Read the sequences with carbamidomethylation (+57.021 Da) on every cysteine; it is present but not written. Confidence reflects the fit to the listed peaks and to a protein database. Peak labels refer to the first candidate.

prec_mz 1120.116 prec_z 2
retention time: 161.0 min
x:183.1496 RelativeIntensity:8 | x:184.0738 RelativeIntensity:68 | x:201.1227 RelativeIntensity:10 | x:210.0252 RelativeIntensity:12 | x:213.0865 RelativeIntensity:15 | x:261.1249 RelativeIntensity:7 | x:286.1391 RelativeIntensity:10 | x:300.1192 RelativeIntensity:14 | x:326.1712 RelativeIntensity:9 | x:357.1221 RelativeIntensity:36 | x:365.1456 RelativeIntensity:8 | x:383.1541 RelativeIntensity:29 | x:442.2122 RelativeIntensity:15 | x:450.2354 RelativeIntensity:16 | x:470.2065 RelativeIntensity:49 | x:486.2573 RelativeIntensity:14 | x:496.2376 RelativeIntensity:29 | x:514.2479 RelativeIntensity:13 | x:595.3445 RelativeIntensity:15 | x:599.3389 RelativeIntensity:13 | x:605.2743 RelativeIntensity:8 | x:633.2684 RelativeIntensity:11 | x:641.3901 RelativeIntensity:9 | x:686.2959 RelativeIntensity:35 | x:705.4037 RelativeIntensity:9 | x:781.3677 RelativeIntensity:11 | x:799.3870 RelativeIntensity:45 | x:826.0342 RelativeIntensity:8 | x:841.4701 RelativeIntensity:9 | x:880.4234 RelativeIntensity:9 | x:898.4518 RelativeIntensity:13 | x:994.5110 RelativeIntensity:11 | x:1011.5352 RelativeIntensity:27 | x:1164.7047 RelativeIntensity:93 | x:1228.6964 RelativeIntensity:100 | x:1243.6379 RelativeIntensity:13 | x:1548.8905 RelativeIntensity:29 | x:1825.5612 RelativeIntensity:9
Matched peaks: y4 (450.2354) | y7 +ALA (705.4037) | y12 (1228.6964) | b3 +LPD (326.1712) | b5 +ST (514.2479) | b8 +LGD (799.3870) | b10 +LV (1011.5352) | y12-CH4SO (1164.7047) | y16-CH4SO (1548.8905) | b5-H2O (496.2376) | b8-H2O (781.3677) | a2 (183.1496) | a5 (486.2573) | internal LGD (286.1391) | internal PDS (300.1192) | internal PLIAEA (595.3445)
What it could be:
1. LPDSTLGDLVPLIAEALAM[Oxidation]GVK, probability 90%
Modified residues: oxidation on M19 | Molecular formula: C100H171N23O32S | Calculated monoisotopic mass: 2238.2181 Da | Matched intensity: 53% | Precursor neutral mass: 2238.217 Da | Peptide ends: one end was not made by the enzyme

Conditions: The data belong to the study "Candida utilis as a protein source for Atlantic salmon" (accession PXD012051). Material from Salmo salar was analysed. Conditions of this sample: material: blood plasma. The peptides result from digestion with trypsin. The peptides were measured on Q Exactive.